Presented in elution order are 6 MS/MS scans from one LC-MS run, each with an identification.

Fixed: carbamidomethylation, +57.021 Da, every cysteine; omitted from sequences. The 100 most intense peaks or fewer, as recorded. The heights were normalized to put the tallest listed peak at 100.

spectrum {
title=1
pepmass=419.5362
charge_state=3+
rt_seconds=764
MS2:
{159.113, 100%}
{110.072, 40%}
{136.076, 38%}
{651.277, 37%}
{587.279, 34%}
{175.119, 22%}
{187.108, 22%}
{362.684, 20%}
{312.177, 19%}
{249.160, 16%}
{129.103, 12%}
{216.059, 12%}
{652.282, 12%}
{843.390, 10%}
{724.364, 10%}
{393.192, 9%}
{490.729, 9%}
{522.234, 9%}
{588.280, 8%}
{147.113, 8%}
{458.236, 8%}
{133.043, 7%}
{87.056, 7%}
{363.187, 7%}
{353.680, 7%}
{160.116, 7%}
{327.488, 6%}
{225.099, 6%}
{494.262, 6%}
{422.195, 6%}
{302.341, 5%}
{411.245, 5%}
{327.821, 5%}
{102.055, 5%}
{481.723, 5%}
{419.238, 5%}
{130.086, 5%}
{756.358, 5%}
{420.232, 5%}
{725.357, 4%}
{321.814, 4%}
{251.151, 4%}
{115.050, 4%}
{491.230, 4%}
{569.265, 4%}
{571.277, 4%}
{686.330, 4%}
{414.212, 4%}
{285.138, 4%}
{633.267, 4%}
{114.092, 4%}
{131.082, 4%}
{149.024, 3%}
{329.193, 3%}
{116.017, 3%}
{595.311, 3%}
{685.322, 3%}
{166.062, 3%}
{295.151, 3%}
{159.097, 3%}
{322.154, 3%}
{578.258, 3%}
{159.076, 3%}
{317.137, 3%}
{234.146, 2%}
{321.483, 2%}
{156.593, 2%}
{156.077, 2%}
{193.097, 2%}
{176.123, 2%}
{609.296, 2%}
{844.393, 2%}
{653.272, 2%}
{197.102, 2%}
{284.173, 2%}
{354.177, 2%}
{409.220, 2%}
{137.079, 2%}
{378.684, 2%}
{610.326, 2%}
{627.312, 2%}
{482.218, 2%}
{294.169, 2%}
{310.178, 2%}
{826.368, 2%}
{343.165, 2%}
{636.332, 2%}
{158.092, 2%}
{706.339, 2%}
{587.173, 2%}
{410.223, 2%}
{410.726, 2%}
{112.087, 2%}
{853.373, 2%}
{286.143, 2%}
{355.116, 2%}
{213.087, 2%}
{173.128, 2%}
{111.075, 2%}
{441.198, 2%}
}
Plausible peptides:
- YLHSANCVHR - confident, 99%
PTMs: only the fixed ones
Mass error: -1.0 ppm
Intensity explained: 35%
Species: Giardia duodenalis
Measured neutral mass: 1255.587 Da
Order not fixed by the main ion series: Y1-L2
Matched peaks:
175.119 y1
312.177 y2
156.593 y2^2+
411.245 y3
571.277 y4
685.322 y5
343.165 y5^2+
756.358 y6
378.684 y6^2+
843.390 y7
422.195 y7^2+
490.729 y8^2+
327.488 y8^3+
414.212 b3
686.330 b6
158.092 y1-17
294.169 y2-18
295.151 y2-17
826.368 y7-17
481.723 y8-18^2+
482.218 y8-17^2+
249.160 a2
409.220 LHSA internal
87.056 immonium N
110.072 immonium H
112.087 immonium R-17
133.043 immonium C(cam)
136.076 immonium Y
111.075 immonium H isotope
137.079 immonium Y isotope
176.123 y1 isotope
327.821 y8^3+ isotope
491.230 y8^2+ isotope
844.393 y7 isotope

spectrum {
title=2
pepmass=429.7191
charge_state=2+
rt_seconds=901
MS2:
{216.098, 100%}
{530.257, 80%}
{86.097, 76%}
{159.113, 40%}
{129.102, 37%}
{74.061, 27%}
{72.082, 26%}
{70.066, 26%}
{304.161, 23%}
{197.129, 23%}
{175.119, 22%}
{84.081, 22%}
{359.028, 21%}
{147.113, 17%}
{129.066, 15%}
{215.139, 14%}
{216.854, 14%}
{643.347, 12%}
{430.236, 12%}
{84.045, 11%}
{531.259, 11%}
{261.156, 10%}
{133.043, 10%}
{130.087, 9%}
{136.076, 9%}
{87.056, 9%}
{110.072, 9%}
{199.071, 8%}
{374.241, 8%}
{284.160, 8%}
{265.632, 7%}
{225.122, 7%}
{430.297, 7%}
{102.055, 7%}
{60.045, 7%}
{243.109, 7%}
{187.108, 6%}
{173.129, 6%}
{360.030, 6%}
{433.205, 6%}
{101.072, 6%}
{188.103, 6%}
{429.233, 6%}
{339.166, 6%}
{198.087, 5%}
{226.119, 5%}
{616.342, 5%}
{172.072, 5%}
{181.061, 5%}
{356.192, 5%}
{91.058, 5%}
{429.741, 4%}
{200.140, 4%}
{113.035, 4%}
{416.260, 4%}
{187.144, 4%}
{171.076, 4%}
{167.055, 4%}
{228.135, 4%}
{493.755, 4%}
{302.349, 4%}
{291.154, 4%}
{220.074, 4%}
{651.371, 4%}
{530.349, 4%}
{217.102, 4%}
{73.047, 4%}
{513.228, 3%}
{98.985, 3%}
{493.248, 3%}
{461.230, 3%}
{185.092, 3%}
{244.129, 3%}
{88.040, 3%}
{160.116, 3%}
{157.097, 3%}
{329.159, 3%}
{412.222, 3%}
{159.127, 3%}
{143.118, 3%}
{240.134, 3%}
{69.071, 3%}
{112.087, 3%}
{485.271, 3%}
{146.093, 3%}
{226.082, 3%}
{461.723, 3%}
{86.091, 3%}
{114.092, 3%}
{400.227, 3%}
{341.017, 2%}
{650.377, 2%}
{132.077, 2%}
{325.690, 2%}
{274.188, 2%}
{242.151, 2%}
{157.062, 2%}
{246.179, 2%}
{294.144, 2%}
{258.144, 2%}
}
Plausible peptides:
- TNIPEER - confident, 99%
PTMs: none
Mass error: -0.8 ppm
Intensity explained: 46%
Species: Giardia duodenalis
Measured neutral mass: 857.424 Da
Order not fixed by the main ion series: T1-N2
Matched peaks:
175.119 y1
304.161 y2
433.205 y3
530.257 y4
265.632 y4^2+
643.347 y5
216.098 b2
513.228 y4-17
198.087 b2-18
199.071 b2-17
74.061 a1
188.103 a2
200.140 NI-28 internal
228.135 NI internal
70.066 immonium P
84.045 immonium E-18
86.097 immonium L/I
87.056 immonium N
102.055 immonium E
112.087 immonium R-17
217.102 b2 isotope
531.259 y4 isotope

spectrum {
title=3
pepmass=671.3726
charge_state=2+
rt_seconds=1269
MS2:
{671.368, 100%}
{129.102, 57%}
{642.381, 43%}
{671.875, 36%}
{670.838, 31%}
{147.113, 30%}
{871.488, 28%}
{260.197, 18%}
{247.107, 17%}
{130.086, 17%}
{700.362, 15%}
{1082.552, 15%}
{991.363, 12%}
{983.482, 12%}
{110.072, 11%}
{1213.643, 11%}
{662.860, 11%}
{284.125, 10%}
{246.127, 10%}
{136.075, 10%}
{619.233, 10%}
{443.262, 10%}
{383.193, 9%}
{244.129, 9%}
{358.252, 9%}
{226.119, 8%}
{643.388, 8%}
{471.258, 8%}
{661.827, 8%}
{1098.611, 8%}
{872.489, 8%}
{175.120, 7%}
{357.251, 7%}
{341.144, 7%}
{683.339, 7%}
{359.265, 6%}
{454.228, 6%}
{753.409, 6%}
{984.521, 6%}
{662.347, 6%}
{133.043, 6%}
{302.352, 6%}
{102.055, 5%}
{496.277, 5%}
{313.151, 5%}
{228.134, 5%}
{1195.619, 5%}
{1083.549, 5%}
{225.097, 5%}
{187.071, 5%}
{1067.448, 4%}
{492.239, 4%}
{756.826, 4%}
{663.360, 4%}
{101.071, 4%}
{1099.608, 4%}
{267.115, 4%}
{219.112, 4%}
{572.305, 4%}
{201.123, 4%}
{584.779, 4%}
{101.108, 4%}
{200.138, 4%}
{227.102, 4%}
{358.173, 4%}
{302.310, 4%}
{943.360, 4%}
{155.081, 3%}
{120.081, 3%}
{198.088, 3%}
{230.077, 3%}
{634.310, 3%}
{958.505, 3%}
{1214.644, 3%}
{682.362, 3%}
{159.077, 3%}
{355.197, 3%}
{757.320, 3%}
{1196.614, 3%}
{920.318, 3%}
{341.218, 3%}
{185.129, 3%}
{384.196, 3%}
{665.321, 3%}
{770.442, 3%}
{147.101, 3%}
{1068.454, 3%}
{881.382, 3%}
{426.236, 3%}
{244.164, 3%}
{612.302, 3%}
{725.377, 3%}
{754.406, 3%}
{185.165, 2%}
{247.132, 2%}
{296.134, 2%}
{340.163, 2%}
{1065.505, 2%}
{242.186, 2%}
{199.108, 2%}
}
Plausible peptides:
- KDNITQPGEVIK - confident, 99%
PTMs: none
Mass error: +0.5 ppm
Intensity explained: 69%
Measured neutral mass: 1340.731 Da
Order not fixed by the main ion series: P7-E9
Matched peaks:
147.113 y1
260.197 y2
359.265 y3
642.381 y6
770.442 y7
871.488 y8
1098.611 y10
1213.643 y11
244.129 b2
358.173 b3
471.258 b4
572.305 b5
700.362 b6
983.482 b9
492.239 b9^2+
1082.552 b10
1195.619 b11
129.102 y1-18
130.086 y1-17
242.186 y2-18
753.409 y7-17
226.119 b2-18
227.102 b2-17
340.163 b3-18
341.144 b3-17
454.228 b4-17
683.339 b6-17
101.108 a1
443.262 a4
662.860 prec-17^2+
671.368 prec^2+
155.081 PG internal
159.077 GE-28 internal
187.071 GE internal
200.138 NI-28 internal
228.134 NI internal
230.077 DN internal
284.125 PGE internal
383.193 PGEV internal
496.277 PGEVI internal
101.071 immonium Q
102.055 immonium E
384.196 PGEV internal isotope
643.388 y6 isotope
663.360 prec-17^2+ isotope
671.875 prec^2+ isotope
754.406 y7-17 isotope
872.489 y8 isotope
1083.549 b10 isotope
1099.608 y10 isotope
1196.614 b11 isotope
1214.644 y11 isotope

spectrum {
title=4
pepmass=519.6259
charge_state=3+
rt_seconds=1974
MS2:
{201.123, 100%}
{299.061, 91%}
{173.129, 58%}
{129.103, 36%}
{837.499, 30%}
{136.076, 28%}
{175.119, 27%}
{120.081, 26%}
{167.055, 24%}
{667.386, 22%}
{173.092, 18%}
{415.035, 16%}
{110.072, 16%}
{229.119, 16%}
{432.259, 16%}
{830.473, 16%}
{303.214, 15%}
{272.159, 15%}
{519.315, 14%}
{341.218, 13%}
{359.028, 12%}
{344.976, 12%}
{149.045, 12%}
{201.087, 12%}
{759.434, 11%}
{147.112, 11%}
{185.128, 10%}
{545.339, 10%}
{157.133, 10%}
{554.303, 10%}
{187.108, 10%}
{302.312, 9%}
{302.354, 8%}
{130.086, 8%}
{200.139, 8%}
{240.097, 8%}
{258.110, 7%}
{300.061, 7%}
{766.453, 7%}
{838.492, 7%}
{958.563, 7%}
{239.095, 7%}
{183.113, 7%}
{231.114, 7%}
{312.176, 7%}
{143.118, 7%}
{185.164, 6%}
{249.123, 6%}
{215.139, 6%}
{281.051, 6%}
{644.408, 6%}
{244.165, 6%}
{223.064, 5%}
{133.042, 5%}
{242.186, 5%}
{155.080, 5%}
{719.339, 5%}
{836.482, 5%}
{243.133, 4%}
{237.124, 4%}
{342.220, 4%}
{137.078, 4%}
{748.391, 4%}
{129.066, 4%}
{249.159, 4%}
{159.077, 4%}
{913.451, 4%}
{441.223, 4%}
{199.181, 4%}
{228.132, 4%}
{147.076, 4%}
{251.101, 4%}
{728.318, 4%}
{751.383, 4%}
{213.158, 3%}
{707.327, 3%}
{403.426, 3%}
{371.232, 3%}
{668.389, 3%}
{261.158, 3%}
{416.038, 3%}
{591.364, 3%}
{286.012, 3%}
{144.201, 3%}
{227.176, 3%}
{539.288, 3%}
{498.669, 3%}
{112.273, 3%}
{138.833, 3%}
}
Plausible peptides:
- DLEQLKADVIEKR - confident, 99%
PTMs: none
Mass error: -0.7 ppm
Intensity explained: 24%
Measured neutral mass: 1555.856 Da
Order not fixed by the main ion series: D1-L2, E3-L5
Matched peaks:
175.119 y1
303.214 y2
432.259 y3
545.339 y4
644.408 y5
759.434 y6
830.473 y7
958.563 y8
229.119 b2
913.451 b8
591.364 y10-18^2+
554.303 b10-18^2+
201.123 a2
Probable second peptide in the scan: SIAVLLEHR, 2+, precursor 519.31. Ions: b3 272.159, y2 312.176, y3 441.223, y5 667.386, y6 766.453, y7 837.499

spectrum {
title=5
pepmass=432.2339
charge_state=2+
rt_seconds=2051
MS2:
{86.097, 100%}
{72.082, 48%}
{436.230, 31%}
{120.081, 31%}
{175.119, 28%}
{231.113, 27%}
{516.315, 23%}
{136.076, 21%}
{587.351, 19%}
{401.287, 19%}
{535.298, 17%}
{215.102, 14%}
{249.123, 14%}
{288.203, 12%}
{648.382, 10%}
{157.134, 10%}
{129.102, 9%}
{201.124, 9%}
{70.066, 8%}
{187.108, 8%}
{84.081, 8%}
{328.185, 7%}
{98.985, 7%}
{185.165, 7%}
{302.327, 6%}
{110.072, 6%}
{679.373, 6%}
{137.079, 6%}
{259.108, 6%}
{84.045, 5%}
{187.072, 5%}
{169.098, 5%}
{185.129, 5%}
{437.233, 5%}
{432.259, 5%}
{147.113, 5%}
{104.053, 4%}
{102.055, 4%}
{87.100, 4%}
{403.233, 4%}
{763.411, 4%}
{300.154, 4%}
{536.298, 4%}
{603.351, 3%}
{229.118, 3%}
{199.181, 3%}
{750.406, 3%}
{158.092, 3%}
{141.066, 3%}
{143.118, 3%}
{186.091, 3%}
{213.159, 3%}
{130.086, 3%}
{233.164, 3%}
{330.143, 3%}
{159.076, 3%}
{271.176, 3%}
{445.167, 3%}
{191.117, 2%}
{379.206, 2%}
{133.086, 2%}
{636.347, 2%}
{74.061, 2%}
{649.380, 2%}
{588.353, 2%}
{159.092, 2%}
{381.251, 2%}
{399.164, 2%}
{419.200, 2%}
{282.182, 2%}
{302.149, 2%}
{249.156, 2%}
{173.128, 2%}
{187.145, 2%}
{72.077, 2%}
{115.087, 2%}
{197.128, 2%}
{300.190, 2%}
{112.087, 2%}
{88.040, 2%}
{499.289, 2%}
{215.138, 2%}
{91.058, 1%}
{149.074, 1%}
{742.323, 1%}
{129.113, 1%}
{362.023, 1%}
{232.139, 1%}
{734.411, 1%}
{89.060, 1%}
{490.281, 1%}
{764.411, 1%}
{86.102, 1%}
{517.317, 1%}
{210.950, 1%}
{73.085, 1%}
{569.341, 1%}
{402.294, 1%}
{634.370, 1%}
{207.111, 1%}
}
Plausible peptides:
- EFADLIR - probable, 85%
- EFADLLR - unlikely, 15%
The sequence fits with Ile and with Leu.
PTMs: none
Mass error: -1.9 ppm
Intensity explained: 45%
Measured neutral mass: 862.453 Da
Order not fixed by the main ion series: E1-F2
Matched peaks (first sequence):
175.119 y1
288.203 y2
401.287 y3
516.315 y4
587.351 y5
158.092 y1-17
271.176 y2-17
499.289 y4-17
569.341 y5-18
259.108 b2-18
330.143 b3-18
445.167 b4-18
102.055 a1
249.123 a2
159.076 AD-28 internal
187.072 AD internal
201.124 DL-28 internal
229.118 DL internal
300.154 ADL internal
84.045 immonium E-18
86.097 immonium L/I
88.040 immonium D
112.087 immonium R-17
120.081 immonium F
129.113 immonium R
87.100 immonium L/I isotope
402.294 y3 isotope
517.317 y4 isotope
588.353 y5 isotope
Probable second peptide in the scan: VDLVGFGR, 2+, precursor 431.74. Ions: b2 215.102, y2 232.139, b3 328.185, y3 379.206, y4 436.230, y5 535.298, y6 648.382, y7 763.411

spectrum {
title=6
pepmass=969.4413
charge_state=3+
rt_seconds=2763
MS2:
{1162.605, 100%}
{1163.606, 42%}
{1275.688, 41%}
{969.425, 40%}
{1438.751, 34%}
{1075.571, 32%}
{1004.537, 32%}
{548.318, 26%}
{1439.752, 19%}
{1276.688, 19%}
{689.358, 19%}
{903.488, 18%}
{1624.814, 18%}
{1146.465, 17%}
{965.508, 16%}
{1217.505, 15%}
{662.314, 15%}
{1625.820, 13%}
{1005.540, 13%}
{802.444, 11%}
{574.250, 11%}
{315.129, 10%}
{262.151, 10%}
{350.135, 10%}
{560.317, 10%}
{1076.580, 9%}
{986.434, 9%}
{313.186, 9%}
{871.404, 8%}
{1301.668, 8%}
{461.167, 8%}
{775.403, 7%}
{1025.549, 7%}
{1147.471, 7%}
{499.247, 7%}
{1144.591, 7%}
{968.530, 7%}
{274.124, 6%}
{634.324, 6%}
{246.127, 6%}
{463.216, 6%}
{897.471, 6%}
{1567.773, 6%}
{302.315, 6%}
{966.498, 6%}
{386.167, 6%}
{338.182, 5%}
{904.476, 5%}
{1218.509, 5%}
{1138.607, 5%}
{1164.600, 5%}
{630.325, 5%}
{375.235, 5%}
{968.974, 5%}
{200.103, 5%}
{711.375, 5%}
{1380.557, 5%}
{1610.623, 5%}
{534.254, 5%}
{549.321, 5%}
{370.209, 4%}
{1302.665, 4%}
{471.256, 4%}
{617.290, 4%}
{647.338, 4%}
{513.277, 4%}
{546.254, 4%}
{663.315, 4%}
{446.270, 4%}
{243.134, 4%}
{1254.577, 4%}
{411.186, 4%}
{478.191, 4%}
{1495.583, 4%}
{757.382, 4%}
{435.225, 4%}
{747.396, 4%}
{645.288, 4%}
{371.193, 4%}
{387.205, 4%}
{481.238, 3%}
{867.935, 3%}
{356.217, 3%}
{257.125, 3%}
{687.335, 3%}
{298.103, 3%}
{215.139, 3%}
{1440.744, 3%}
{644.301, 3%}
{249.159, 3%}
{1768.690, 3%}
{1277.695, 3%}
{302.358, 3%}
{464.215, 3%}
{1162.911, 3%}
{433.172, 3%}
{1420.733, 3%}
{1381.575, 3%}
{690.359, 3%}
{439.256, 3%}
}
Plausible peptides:
- CLLKDPGLAGLSADDYACDCYPIYR - confident, 99%
PTMs: only the fixed ones
Mass error: -2.2 ppm
Intensity explained: 17%
Measured neutral mass: 2905.302 Da
Order not fixed by the main ion series: C1-L2, K4-D5, P6-L8, A9-G10, S12-A13, P22-I23, Y24-R25
Matched peaks:
338.182 y2
548.318 y4
711.375 y5
871.404 y6
986.434 y7
1146.465 y8
1217.505 y9
1380.557 y10
1495.583 y11
1610.623 y12
1768.690 y14
274.124 b2
387.205 b3
630.325 b5
897.471 b8
1025.549 b10
513.277 b10^2+
1138.607 b11
246.127 a2
549.321 y4 isotope
1147.471 y8 isotope
1218.509 y9 isotope

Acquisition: Sample organism: Giardia duodenalis assemblage B. Recorded for this sample: strain: WBC6; material: trophozoites; genotype: wild type (untransfected); medium: modified TYI-S-33. The peptides come from proteins digested with trypsin. Precursors were fragmented using HCD; instrument: Q Exactive HF.